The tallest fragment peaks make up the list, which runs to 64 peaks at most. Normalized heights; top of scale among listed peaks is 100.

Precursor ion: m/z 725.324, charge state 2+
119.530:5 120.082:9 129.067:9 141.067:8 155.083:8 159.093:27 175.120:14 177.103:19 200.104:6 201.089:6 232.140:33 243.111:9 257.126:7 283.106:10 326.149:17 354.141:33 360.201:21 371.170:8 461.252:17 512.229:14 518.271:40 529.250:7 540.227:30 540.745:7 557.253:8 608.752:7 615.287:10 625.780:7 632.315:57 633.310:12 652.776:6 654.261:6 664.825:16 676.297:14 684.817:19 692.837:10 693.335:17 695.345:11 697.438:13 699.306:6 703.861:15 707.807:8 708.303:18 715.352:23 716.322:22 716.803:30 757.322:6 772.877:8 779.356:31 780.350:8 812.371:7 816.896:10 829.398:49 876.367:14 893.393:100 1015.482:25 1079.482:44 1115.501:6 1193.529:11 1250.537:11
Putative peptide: AGAGNWNM[Oxidation]NGTQGR
ID confidence: 99%
Elemental formula: C57H88N22O21S | Calculated mass: 1448.6215 Da | Share of listed intensity explained: 69% | From protein: CRISPR type III-associated RAMP protein Cmr6 (DEACI_0428, A0A8S0X0X0) | Observed mass: 1448.633 Da | Order taken from the database: A1-G2
Interpreted peaks:
119.530:5[?] 120.082:9[?] 129.067:9[b2] 141.067:8[?] 155.083:8[?] 159.093:27[Imm-W] 175.120:14[y1] 177.103:19[?] 200.104:6[b3] 201.089:6[?] 232.140:33[y2] 243.111:9[int AGN] 257.126:7[b4] 283.106:10[?] 326.149:17[?] 354.141:33[b5-NH3] 360.201:21[y3] 371.170:8[b5] 461.252:17[y4] 512.229:14[?] 518.271:40[y5] 529.250:7[?] 540.227:30[b6-NH3] 540.745:7[?] 557.253:8[b6] 608.752:7[?] 615.287:10[y6-NH3] 625.780:7[y11²⁺] 632.315:57[y6] 633.310:12[?] 652.776:6[y12-NH3²⁺] 654.261:6[b7-NH3] 664.825:16[?] 676.297:14[?] 684.817:19[?] 692.837:10[?] 693.335:17[?] 695.345:11[?] 697.438:13[?] 699.306:6[?] 703.861:15[?] 707.807:8[?] 708.303:18[?] 715.352:23[y7-CH4SO] 716.322:22[p-H2O²⁺] 716.803:30[p-NH3²⁺] 757.322:6[?] 772.877:8[?] 779.356:31[y7] 780.350:8[?] 812.371:7[?] 816.896:10[?] 829.398:49[y8-CH4SO] 876.367:14[y8-NH3] 893.393:100[y8] 1015.482:25[y9-CH4SO] 1079.482:44[y9] 1115.501:6[?] 1193.529:11[y10] 1250.537:11[y11]

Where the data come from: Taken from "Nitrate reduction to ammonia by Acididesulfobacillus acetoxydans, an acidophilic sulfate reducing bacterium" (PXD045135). Sample species: Acididesulfobacillus acetoxydans. The sample: strain: DSM 29876; material: cells; medium: anoxic basal medium with glycerol and yeast extract; time: mid-exponential phase; treatment: nitrate as electron acceptor (20 mM nitrate). Peptides were generated by digestion with trypsin. Tandem mass spectra were obtained on Orbitrap Exploris 480 by means of HCD fragmentation.